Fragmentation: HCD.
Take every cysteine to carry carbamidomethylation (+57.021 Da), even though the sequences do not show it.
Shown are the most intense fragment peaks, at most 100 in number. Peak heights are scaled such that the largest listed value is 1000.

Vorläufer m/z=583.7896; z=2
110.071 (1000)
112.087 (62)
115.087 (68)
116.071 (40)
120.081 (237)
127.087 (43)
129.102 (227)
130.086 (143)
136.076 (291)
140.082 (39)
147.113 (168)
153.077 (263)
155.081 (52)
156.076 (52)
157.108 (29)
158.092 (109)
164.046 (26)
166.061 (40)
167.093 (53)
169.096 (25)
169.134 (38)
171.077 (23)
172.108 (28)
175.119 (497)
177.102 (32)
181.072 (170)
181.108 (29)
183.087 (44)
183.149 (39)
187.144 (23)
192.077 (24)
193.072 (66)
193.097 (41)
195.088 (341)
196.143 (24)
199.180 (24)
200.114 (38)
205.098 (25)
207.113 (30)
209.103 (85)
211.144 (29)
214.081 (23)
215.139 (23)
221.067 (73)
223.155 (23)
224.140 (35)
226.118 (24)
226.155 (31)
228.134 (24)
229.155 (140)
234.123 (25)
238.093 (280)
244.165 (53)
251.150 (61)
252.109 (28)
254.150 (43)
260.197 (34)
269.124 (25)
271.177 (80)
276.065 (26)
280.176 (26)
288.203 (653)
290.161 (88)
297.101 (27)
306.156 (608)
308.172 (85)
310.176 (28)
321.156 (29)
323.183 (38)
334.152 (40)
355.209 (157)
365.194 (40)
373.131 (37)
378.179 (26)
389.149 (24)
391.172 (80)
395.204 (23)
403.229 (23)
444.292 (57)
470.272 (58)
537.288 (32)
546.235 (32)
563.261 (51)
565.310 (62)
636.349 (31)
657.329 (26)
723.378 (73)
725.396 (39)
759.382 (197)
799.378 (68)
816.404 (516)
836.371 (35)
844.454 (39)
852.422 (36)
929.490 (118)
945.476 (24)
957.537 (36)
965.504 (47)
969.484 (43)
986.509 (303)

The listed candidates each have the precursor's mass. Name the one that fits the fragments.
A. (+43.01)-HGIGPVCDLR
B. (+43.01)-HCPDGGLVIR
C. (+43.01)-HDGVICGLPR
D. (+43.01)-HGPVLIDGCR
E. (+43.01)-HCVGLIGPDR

The answer is A, (+43.01)-HGIGPVCDLR. Ion types: b and y; matched: 10 for A, 4 for B, 3 for C, 5 for D and 3 for E.

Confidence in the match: 99%
Assignments: 110.071: imm. H, 112.087: imm. R-NH3, 127.087: GP-CO internal, 153.077: a1, 155.081: GP internal, 157.108: y1-H2O, 158.092: y1-NH3, 175.119: y1, 181.072: b1, 228.134: GIG internal, 238.093: b2, 254.150: GPV internal, 271.177: y2-NH3, 276.065: CD internal, 288.203: y2, 323.183: a3, 389.149: CDL internal, 403.229: y3, 546.235: y4-NH3, 563.261: y4, 759.382: y6, 799.378: y7-NH3, 816.404: y7, 929.490: y8, 969.484: y9-NH3, 986.509: y9